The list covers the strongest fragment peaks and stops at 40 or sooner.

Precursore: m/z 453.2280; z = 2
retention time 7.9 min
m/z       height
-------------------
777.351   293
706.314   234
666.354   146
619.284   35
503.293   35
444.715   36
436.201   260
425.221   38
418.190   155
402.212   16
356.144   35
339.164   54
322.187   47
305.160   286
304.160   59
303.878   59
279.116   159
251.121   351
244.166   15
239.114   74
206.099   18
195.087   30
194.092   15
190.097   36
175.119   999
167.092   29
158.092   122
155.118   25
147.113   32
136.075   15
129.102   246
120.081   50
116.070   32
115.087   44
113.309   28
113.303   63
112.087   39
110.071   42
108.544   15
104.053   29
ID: KASWEER
Est. probability: 0.99
Runners-up: nothing close
Precursor error: +1.3 ppm | Backbone bonds with an ion: 5 of 6 | Residues whose order the peaks leave open: W4-E5
Peaks accounted for: 175.119: y1; 304.160: y2; 619.284: y4; 706.314: y5; 777.351: y6; 158.092: y1-17; 444.715: prec-17^2; 112.087: imm R-17

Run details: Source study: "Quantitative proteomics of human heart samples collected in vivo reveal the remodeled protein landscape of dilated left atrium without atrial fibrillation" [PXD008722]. Taxonomy: Homo sapiens. Conditions of this sample: material: right atrium biopsy; clinical group: mitral valve regurgitation; fraction: 9. Enzyme used for proteolysis: trypsin. Spectra from Q Exactive, fragmentation method HCD.